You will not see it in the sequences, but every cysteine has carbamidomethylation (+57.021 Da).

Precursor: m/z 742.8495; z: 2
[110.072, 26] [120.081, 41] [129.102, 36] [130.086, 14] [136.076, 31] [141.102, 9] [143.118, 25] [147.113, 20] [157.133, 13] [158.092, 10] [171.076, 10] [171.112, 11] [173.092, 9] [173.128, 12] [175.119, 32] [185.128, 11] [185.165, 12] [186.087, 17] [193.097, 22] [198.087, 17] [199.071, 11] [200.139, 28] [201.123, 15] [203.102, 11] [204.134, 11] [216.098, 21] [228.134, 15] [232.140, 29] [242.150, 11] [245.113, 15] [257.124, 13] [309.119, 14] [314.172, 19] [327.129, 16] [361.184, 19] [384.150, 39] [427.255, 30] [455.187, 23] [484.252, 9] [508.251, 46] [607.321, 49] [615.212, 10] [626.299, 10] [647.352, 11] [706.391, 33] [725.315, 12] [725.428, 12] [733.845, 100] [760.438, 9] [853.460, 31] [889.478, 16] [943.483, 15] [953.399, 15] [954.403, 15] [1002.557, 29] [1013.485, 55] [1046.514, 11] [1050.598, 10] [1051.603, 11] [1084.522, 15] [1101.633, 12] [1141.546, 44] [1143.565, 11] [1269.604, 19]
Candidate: QSQGACFVVFEGR (99%)
Mass error: -2.3 ppm
Matched intensity: 52%
Bonds covered: 11 of 12
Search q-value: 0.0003
Precursor neutral mass: 1483.684 Da
Cleavage: one end was not made by the enzyme
Stretches of unproven order: Q1-S2
Annotation: imm(F) = 120.08 | y1-NH3 = 158.09 | y1 = 175.12 | int QG = 186.09 | b2-H2O = 198.09 | b2-NH3 = 199.07 | b2 = 216.10 | y2 = 232.14 | int QGA = 257.12 | b3-NH3 = 327.13 | y3 = 361.18 | b4-NH3 = 384.15 | b5-NH3 = 455.19 | y4 = 508.25 | y5 = 607.32 | y11-H2O 2+ = 626.30 | y6 = 706.39 | p-H2O 2+ = 733.85 | y7 = 853.46 | y8 = 1013.49 | y9 = 1084.52 | y10 = 1141.55 | y11 = 1269.60

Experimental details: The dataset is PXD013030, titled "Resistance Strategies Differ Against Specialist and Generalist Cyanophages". Digestion enzyme: trypsin. The fragmentation method was HCD, and the measurements were made on Q Exactive.